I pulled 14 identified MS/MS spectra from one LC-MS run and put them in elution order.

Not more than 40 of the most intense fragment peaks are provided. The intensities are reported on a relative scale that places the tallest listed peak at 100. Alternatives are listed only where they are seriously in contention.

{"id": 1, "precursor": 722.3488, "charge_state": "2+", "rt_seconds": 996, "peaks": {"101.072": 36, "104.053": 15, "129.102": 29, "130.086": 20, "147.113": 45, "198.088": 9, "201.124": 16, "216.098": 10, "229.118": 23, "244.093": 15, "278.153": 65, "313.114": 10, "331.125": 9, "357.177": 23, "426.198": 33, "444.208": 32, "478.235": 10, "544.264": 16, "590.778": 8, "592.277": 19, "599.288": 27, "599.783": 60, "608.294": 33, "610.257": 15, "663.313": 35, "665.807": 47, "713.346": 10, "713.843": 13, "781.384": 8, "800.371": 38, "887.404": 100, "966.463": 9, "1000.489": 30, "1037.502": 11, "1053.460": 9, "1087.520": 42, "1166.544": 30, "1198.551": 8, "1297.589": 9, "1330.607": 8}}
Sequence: IDQSISHANAEMK
Est. probability: 99%
Species: Photorhabdus laumondii; Measured neutral mass: 1442.683 Da
Identified fragments:
mz,ion
101.072,Q immonium
104.053,M immonium
129.102,y1-H2O+
130.086,y1-NH3+
147.113,y1+
198.088,internal QS-H2O
201.124,a2+
216.098,internal QS
229.118,b2+
244.093,internal DQ
278.153,y2+
313.114,internal DQS-H2O
331.125,internal DQS
357.177,b3+
426.198,b4-H2O+
444.208,b4+
478.235,y4+
544.264,y10++
592.277,y5+
599.288,y11-H2O++
599.783,y11-NH3++
608.294,y11++
663.313,y6+
665.807,y12++
713.346,precursor-H2O++
713.843,precursor-NH3++
781.384,b7+
800.371,y7+
887.404,y8+
966.463,b9+
1000.489,y9+
1037.502,b10+
1087.520,y10+
1166.544,b11+
1198.551,y11-NH3+
1297.589,b12+
1330.607,y12+

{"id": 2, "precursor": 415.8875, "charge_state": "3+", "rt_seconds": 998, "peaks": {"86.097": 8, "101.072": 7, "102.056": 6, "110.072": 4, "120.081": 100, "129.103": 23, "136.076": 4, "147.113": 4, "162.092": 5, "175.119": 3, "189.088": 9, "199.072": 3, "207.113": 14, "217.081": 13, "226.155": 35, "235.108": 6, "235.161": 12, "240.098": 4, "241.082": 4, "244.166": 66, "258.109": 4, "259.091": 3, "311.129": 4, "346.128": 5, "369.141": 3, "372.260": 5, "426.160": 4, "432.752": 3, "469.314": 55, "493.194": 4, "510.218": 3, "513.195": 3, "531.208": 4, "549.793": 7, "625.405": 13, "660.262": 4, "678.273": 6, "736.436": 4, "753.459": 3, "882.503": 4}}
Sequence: FSEEQGVPKPK
Est. probability: 99%
Species: Photorhabdus laumondii; Measured neutral mass: 1244.641 Da
Identified fragments:
mz,ion
101.072,Q immonium
102.056,E immonium
120.081,F immonium
129.103,y1-H2O+
147.113,y1+
189.088,internal SE-CO
199.072,internal SE-H2O
207.113,a2+
217.081,internal SE
226.155,y2-H2O+
235.108,b2+
235.161,y4++
240.098,internal EQ-H2O
241.082,internal EE-H2O
244.166,y2+
258.109,internal EQ
259.091,internal EE
346.128,internal SEE
372.260,y3+
432.752,y8-H2O++
469.314,y4+
493.194,b4+
549.793,y10++
625.405,y6+
660.262,b6-H2O+
678.273,b6+
736.436,y7-NH3+
753.459,y7+
882.503,y8+

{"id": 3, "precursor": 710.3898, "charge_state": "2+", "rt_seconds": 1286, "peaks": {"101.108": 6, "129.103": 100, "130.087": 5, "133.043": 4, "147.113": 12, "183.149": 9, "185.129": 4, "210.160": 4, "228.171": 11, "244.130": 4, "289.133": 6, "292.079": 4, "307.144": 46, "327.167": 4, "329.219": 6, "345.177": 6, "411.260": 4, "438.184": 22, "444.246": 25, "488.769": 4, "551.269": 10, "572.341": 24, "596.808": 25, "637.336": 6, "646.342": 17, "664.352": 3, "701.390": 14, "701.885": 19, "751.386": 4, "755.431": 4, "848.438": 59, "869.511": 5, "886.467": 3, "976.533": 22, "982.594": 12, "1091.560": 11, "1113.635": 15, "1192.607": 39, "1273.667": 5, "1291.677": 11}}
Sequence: KVTDKPSLLMC[+57.0215]K
Est. probability: 99%
Species: Photorhabdus laumondii; Measured neutral mass: 1418.765 Da
Identified fragments:
mz,ion
101.108,a1+
129.103,y1-H2O+
130.087,y1-NH3+
133.043,C(cam) immonium
147.113,y1+
210.160,b2-H2O+
228.171,b2+
244.130,internal DK
289.133,y2-H2O+
292.079,internal MC[+57.0215]
307.144,y2+
327.167,internal TDK-H2O
329.219,b3+
345.177,internal TDK
411.260,internal PSLL
438.184,y3+
444.246,b4+
488.769,y8++
551.269,y4+
572.341,b5+
596.808,y10++
637.336,b11++
646.342,y11++
664.352,y5+
701.390,precursor-H2O++
701.885,precursor-H2O++ iso1
751.386,y6+
848.438,y7+
869.511,b8+
976.533,y8+
982.594,b9+
1091.560,y9+
1113.635,b10+
1192.607,y10+
1273.667,b11+
1291.677,y11+

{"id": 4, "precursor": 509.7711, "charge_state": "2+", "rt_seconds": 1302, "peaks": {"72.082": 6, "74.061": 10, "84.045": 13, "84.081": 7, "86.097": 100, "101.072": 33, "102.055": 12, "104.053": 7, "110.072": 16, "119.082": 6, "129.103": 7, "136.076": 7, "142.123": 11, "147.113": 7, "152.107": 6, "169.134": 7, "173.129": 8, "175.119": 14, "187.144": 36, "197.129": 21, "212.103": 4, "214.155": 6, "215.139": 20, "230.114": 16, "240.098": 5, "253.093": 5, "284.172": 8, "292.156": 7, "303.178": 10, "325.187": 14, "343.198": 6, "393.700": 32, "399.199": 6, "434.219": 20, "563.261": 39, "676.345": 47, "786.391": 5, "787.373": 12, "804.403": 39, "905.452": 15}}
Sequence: LTQIEMQR
Est. probability: 99%
Species: Photorhabdus laumondii; Measured neutral mass: 1017.528 Da
Identified fragments:
mz,ion
74.061,T immonium
84.045,E-H2O immonium
86.097,L/I immonium
101.072,Q immonium
102.055,E immonium
104.053,M immonium
175.119,y1+
187.144,a2+
197.129,b2-H2O+
212.103,internal TQ-H2O
215.139,b2+
230.114,internal TQ
303.178,y2+
325.187,b3-H2O+
343.198,b3+
393.700,y6-H2O++
434.219,y3+
563.261,y4+
676.345,y5+
786.391,y6-H2O+
787.373,y6-NH3+
804.403,y6+
905.452,y7+

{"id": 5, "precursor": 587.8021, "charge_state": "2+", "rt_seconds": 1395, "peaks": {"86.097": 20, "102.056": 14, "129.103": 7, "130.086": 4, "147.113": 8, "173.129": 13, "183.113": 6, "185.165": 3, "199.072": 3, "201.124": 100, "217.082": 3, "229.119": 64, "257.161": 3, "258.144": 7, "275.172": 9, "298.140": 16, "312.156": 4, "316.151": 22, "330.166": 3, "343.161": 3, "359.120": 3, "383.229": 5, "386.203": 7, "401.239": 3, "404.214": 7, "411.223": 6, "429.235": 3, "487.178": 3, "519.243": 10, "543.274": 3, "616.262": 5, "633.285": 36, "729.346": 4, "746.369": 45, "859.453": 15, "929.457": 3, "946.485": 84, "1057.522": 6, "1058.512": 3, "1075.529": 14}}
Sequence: VESLLNDEQK
Est. probability: 99%
Species: Photorhabdus laumondii; Measured neutral mass: 1173.590 Da
Identified fragments:
mz,ion
86.097,L/I immonium
102.056,E immonium
129.103,y1-H2O+
130.086,y1-NH3+
147.113,y1+
199.072,internal ES-H2O
201.124,a2+
217.082,internal ES
229.119,b2+
257.161,y2-H2O+
258.144,y2-NH3+
275.172,y2+
298.140,b3-H2O+
312.156,internal ESL-H2O
316.151,b3+
330.166,internal ESL
343.161,internal LND
359.120,internal NDE
386.203,y3-H2O+
401.239,a4+
404.214,y3+
411.223,b4-H2O+
429.235,b4+
487.178,internal NDEQ
519.243,y4+
616.262,y5-NH3+
633.285,y5+
729.346,y6-NH3+
746.369,y6+
859.453,y7+
929.457,y8-NH3+
946.485,y8+
1057.522,y9-H2O+
1058.512,y9-H2O+ iso1
1075.529,y9+

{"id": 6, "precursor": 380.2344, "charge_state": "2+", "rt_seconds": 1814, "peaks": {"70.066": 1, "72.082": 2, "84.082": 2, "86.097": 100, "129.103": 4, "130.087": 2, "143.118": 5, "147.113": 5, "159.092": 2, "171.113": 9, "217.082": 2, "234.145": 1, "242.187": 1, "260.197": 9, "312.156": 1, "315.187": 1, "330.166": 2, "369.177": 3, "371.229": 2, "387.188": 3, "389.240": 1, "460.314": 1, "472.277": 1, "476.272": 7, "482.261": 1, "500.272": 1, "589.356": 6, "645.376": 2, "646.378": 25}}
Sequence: LGLSELK
Est. probability: 98%
Species: Photorhabdus laumondii; Measured neutral mass: 758.454 Da
Identified fragments:
mz,ion
84.082,K-NH3 immonium
86.097,L/I immonium
129.103,y1-H2O+
130.087,y1-NH3+
143.118,a2+
147.113,y1+
171.113,b2+
217.082,internal SE
242.187,y2-H2O+
260.197,y2+
312.156,internal LSE-H2O
330.166,internal LSE
371.229,b4+
387.188,internal GLSE
389.240,y3+
472.277,a5+
476.272,y4+
482.261,b5-H2O+
500.272,b5+
589.356,y5+
646.378,y6+

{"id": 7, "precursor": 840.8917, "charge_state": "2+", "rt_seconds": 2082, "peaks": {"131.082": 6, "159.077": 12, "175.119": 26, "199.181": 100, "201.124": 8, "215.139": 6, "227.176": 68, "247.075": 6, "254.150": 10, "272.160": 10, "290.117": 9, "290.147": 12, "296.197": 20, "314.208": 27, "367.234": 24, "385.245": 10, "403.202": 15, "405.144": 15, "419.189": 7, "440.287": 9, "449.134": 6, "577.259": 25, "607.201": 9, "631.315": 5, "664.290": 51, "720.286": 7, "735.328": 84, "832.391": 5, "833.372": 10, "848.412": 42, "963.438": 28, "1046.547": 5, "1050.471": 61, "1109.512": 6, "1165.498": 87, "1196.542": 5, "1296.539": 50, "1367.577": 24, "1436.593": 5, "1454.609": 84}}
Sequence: ILSAMDSDIASGTEDR
Est. probability: 99%
Species: Photorhabdus laumondii; Measured neutral mass: 1679.769 Da
Identified fragments:
mz,ion
131.082,internal SA-CO
159.077,internal SA
175.119,y1+
199.181,a2+
201.124,internal LS
227.176,b2+
247.075,internal MD
254.150,internal LSA-H2O
272.160,internal LSA
290.117,internal SAM
290.147,y2+
296.197,b3-H2O+
314.208,b3+
367.234,b4-H2O+
385.245,b4+
403.202,internal LSAM
405.144,internal SAMD
419.189,y3+
449.134,internal MDSD
577.259,y5+
631.315,b6+
664.290,y6+
735.328,y7+
833.372,b8+
848.412,y8+
963.438,y9+
1050.471,y10+
1165.498,y11+
1296.539,y12+
1367.577,y13+
1436.593,y14-H2O+
1454.609,y14+

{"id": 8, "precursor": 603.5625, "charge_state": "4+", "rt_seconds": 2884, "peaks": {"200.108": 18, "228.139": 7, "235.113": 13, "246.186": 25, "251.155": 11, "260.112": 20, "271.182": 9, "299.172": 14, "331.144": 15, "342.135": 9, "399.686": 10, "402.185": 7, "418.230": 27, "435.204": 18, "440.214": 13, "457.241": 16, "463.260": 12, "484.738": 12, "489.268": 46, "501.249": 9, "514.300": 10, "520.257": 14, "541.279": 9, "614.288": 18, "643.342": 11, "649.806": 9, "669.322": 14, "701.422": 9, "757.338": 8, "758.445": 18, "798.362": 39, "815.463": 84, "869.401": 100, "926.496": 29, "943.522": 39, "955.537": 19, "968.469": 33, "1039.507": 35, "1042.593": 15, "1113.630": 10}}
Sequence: KDVNPDEAVAMGAAVQGGVLAGDVK
Est. probability: 99%
Species: Photorhabdus laumondii; Measured neutral mass: 2410.221 Da
Identified fragments:
mz,ion
260.112,internal AMG
299.172,internal AVQ
331.144,internal AMGA
342.135,internal PDE
399.686,b7++
418.230,y4+
435.204,b8++
440.214,b4-NH3+
457.241,b4+
463.260,y10-H2O++
484.738,b9++
489.268,y5+
520.257,b10++
614.288,b12++
649.806,b13++
669.322,b6+
701.422,y7+
758.445,y8+
798.362,b7+
815.463,y9+
869.401,b8+
926.496,y10-NH3+
943.522,y10+
968.469,b9+
1039.507,b10+
1042.593,y11+
1113.630,y12+

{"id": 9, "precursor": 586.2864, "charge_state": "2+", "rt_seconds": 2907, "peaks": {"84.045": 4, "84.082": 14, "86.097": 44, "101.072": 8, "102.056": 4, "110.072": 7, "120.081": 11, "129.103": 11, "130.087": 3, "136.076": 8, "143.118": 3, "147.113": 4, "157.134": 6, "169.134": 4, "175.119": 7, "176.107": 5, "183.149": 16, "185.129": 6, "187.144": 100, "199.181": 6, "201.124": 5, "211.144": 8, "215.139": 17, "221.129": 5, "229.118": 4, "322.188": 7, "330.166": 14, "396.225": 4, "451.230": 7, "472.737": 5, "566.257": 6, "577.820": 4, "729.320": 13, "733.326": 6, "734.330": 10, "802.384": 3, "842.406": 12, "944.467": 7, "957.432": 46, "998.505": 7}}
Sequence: TIDLYDEFR
Est. probability: 99%
Species: Photorhabdus laumondii; Measured neutral mass: 1170.558 Da
Identified fragments:
mz,ion
84.045,E-H2O immonium
86.097,L/I immonium
102.056,E immonium
120.081,F immonium
136.076,Y immonium
175.119,y1+
187.144,a2+
201.124,internal ID-CO
215.139,b2+
229.118,internal ID
322.188,y2+
330.166,b3+
451.230,y3+
566.257,y4+
729.320,y5+
842.406,y6+
957.432,y7+

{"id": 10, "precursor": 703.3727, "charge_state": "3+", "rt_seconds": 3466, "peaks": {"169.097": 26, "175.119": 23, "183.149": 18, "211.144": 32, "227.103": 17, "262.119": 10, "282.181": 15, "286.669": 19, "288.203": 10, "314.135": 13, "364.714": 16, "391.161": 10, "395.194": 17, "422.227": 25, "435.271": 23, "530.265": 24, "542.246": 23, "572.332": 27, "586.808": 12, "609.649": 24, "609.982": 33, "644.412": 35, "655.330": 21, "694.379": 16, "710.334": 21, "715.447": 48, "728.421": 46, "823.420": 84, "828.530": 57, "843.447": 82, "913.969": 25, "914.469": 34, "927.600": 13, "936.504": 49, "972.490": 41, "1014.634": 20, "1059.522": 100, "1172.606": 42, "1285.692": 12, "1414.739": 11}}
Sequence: AQIADNPLILVDGSSYLYR
Est. probability: 90%
Species: Photorhabdus laumondii; Measured neutral mass: 2107.096 Da
Identified fragments:
mz,ion
175.119,y1+
530.265,y9++
586.808,y10++
1059.522,y9+
1172.606,y10+
1285.692,y11+
Likely interfering peptide: FGGESVLAGSIIVR (2+, m/z 702.90): b3+ 262.119, b4+ 391.161, y6+ 644.412, y7+ 715.447, y8+ 828.530, y9+ 927.600, y10+ 1014.634

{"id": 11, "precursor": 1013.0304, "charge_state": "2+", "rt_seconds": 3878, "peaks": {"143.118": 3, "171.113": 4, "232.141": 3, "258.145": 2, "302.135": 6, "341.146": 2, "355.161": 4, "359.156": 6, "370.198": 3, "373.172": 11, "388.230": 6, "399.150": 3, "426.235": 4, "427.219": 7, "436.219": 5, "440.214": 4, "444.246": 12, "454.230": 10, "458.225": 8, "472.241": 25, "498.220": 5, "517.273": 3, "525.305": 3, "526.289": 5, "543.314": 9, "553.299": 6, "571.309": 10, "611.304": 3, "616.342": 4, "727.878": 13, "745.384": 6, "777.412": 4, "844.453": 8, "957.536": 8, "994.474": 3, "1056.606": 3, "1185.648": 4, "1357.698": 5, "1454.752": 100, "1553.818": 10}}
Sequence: GLSDVVPGDEVIVEVEGVGR
Est. probability: 99%
Species: Photorhabdus laumondii; Measured neutral mass: 2024.046 Da
Identified fragments:
mz,ion
143.118,a2+
171.113,b2+
232.141,y2+
258.145,b3+
302.135,internal SDV
355.161,b4-H2O+
373.172,b4+
388.230,y4+
399.150,internal PGDE
444.246,a5+
454.230,b5-H2O+
472.241,b5+
498.220,internal PGDEV
517.273,y5+
543.314,a6+
553.299,b6-H2O+
571.309,b6+
611.304,internal PGDEVI
616.342,y6+
727.878,y14++
745.384,y7+
777.412,y15++
844.453,y8+
957.536,y9+
1056.606,y10+
1185.648,y11+
1357.698,y13+
1454.752,y14+
1553.818,y15+

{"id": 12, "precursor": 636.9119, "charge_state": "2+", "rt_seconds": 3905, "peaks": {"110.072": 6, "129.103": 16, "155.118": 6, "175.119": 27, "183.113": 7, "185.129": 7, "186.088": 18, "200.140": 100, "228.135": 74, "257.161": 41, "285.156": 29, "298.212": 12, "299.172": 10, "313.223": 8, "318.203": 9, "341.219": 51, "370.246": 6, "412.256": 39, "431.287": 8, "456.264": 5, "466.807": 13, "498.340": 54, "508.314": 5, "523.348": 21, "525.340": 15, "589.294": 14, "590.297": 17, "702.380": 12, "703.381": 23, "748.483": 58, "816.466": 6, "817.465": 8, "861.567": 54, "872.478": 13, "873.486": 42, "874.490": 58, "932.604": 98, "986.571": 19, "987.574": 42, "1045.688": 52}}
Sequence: NLLALIHPILR
Est. probability: 99%
Species: Photorhabdus laumondii; Measured neutral mass: 1271.809 Da
Identified fragments:
mz,ion
110.072,H immonium
175.119,y1+
185.129,internal LA
200.140,a2+
228.135,b2+
298.212,internal LLA
313.223,a3+
318.203,y5++
341.219,b3+
412.256,b4+
431.287,y7++
466.807,y8++
498.340,y4+
508.314,b5-NH3+
523.348,y9++
525.340,b5+
748.483,y6+
861.567,y7+
932.604,y8+
1045.688,y9+
Likely interfering peptide: AGGVIGILGELDR (2+, m/z 635.36): b3+ 186.088, b4+ 285.156, y5+ 589.294, y6+ 702.380, y8+ 872.478

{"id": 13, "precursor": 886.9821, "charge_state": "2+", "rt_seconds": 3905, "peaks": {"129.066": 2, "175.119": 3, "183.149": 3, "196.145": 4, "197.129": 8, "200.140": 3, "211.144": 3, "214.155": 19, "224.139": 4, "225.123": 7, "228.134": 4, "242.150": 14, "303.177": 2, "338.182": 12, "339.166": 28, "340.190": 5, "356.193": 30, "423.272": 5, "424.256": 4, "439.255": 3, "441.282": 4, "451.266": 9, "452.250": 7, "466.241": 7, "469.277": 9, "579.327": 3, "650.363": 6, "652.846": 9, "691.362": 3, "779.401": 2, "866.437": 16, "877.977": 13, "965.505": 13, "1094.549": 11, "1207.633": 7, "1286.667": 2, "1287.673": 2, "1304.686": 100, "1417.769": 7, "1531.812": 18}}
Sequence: QINLPLEVSEAIYQR
Est. probability: 99%
Species: Photorhabdus laumondii; Measured neutral mass: 1771.950 Da
Identified fragments:
mz,ion
175.119,y1+
183.149,internal LP-CO
200.140,internal IN-CO
211.144,internal LP
214.155,a2+
224.139,b2-H2O+
225.123,b2-NH3+
228.134,internal IN
242.150,b2+
303.177,y2+
338.182,b3-H2O+
339.166,b3-NH3+
340.190,internal PLE
356.193,b3+
439.255,internal PLEV
441.282,a4+
451.266,b4-H2O+
452.250,b4-NH3+
466.241,y3+
469.277,b4+
579.327,y4+
650.363,y5+
652.846,y11++
779.401,y6+
866.437,y7+
877.977,precursor-H2O++
965.505,y8+
1094.549,y9+
1207.633,y10+
1286.667,y11-H2O+
1287.673,y11-H2O+ iso1
1304.686,y11+
1417.769,y12+
1531.812,y13+

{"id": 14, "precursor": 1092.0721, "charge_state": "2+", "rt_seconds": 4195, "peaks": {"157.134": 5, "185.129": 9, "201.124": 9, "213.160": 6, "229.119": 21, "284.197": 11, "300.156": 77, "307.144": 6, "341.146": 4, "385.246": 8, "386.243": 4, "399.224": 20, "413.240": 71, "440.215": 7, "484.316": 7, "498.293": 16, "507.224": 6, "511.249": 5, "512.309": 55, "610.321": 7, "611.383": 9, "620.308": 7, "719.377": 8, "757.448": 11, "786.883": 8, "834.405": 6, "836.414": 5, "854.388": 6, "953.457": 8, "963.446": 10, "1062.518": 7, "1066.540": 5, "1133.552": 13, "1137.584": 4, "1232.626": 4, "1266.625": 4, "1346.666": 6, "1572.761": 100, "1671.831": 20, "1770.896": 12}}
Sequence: DIAIVVPENVAVEDVLAEC[+57.0215]K
Est. probability: 99%
Species: Photorhabdus laumondii; Measured neutral mass: 2182.130 Da
Identified fragments:
mz,ion
157.134,internal IA-CO
185.129,internal IA
201.124,a2+
213.160,internal IV
229.119,b2+
284.197,internal AIV
300.156,b3+
307.144,y2+
341.146,internal PEN
385.246,a4+
386.243,a4+ iso1
399.224,internal VAVE
413.240,b4+
440.215,internal VPEN
484.316,a5+
507.224,y4+
511.249,internal PENVA
512.309,b5+
610.321,internal PENVAV
611.383,b6+
620.308,y5+
719.377,y6+
786.883,y14++
834.405,y7+
836.414,y15++
963.446,y8+
1062.518,y9+
1133.552,y10+
1232.626,y11+
1346.666,y12+
1572.761,y14+
1671.831,y15+
1770.896,y16+

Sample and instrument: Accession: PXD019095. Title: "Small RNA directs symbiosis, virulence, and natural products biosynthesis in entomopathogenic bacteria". The sample was obtained from Photorhabdus laumondii. The study examines how the Hfq-dependent small RNA ArcZ controls specialized metabolite production in entomopathogenic bacteria by base-pairing with the mRNA of the repressor HexA. Label-free proteomics of bacterial cell pellets was used alongside transcriptomics to describe the regulon. Protease: trypsin. Instrument used: Q Exactive.